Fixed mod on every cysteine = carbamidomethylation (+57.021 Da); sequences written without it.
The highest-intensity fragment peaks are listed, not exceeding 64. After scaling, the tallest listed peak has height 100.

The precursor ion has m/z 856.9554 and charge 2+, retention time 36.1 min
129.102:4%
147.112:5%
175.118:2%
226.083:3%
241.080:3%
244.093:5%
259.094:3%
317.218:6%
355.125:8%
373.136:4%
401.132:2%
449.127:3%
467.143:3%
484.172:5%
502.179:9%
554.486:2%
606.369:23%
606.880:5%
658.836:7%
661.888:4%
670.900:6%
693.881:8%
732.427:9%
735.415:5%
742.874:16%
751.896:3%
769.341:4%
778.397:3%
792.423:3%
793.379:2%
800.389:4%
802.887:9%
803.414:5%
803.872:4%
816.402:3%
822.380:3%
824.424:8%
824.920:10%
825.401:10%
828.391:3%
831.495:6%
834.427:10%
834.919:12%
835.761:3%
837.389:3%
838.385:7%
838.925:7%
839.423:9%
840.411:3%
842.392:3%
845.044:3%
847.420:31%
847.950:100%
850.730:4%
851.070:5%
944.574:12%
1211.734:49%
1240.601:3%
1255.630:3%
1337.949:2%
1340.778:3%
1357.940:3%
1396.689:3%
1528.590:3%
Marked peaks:
* 147.112 = y(1) +K
* 317.218 = y(3) +GL
* 732.427 = y(7)
* 831.495 = y(8) +V
* 944.574 = y(9) +L
* 1211.734 = y(12) +PGI
* 606.369 = y(12)++
* 1340.778 = y(13) +E
* 670.900 = y(13)++
* 735.415 = y(14)++ +E
* 792.423 = y(15)++ +N
* 244.093 = b(2) +EN
* 373.136 = b(3) +E
* 502.179 = b(4) +E
* 769.341 = b(7) +PGI
* 1396.689 = b(13)
* 129.102 = y(1)-H2O
* 661.888 = y(13)-H2O++
* 226.083 = b(2)-H2O
* 355.125 = b(3)-H2O
* 484.172 = b(4)-H2O
* 847.950 = precursor-H2O++
* 241.080 = internal EE-H2O
* 259.094 = internal EE
Rank 1: ENEEPGILVATKDGLK
Confidence: 99%
Mods: none
Elemental formula: C74H125N19O27
Error: -1.7 ppm
Neutral mass: 1711.896 Da

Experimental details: Sample details: run type: standard. Fragmentation by HCD. These are synthetic peptides, not a digest.